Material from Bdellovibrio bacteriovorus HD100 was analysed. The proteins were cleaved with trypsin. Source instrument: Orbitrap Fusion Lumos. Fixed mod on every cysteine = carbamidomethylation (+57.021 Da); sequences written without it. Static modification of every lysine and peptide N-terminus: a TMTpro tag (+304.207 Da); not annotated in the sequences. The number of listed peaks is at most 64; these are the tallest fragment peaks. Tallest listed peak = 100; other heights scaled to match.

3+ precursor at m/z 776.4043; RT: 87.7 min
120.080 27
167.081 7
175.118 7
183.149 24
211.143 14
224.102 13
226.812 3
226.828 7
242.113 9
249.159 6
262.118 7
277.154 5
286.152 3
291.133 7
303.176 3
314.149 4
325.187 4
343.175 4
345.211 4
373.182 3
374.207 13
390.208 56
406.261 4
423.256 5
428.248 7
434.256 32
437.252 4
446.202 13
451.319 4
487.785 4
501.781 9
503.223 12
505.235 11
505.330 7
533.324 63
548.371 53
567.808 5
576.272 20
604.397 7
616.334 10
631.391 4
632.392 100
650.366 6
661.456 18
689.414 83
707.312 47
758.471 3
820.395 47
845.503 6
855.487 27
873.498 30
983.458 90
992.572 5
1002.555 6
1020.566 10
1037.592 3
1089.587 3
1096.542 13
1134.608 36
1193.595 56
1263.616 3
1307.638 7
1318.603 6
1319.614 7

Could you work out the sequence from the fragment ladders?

The 3+ precursor at m/z 776.4043 corresponds to a neutral mass of 2326.191 Da.

From a start of water plus a proton (19.018), the y ions read from the C-terminal end:
y1 175.118: +156.100 = R
y 303.176: +128.058 = tentatively Q, or A + G, order unknown
y 390.208: +87.032 = S
y 505.235: +115.027 = D
y 576.272: +71.037 = A
y 707.312: +131.040 = M
y 820.395: +113.083 = L/I
y 983.458: +163.063 = Y
y 1096.542: +113.084 = L/I
y 1193.595: +97.053 = P
y 1307.638: +114.043 = N
Going from the last y ion to the whole peptide (MH+): 1019.56 = residues left unassigned

The b-ion series, read from the N-terminus, with a start of 1.007 (one proton):
b1 434.256: +433.249 = E with the terminal +304.21
b2 533.324: +99.068 = V
b3 632.392: +99.068 = V
b4 689.414: +57.022 = G
b6 873.498: +184.084 = tentatively P + S, order unknown
b7 1020.566: +147.068 = F
b8 1134.608: +114.042 = N

These singly charged ions give only part of the sequence: EVVG<gap 184.084>FNPLYLMADS<gap 128.058>R. L is written for L/I.

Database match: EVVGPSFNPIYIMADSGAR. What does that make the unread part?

184.084: PS, 184.085 by calculation
128.058: GA, 128.059 by calculation
The peptide's calculated mass is 2326.195 Da.

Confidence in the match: very strong
Fragment matches: b3 at 632.392 | y9 at 983.458 | b4 at 689.414 | b2 at 533.324 | y4 at 390.208 | y11 at 1193.595 | y8 at 820.395 | y7 at 707.312 | b8 at 1134.608 | b1 at 434.256 | b6 at 873.498 | b6-H2O at 855.487 | Imm-F at 120.080 | internal-PI-CO at 183.149 | y6 at 576.272 | internal-PI at 211.143 | internal-GPS-H2O at 224.102 | y10 at 1096.542 | internal-PIY at 374.207 | internal-PSFN at 446.202 | y5 at 505.235 | b7 at 1020.566 | internal-GPS at 242.113 | internal-FN at 262.118 | a3 at 604.397 | y1 at 175.118 | y12 at 1307.638 | a2 at 505.330 | a6 at 845.503 | internal-IY-CO at 249.159 | b7-H2O at 1002.555 | a7 at 992.572 | internal-IY at 277.154 | a1 at 406.261 | internal-NPI at 325.187 | y3-NH3 at 286.152 | y4-NH3 at 373.182 | y3 at 303.176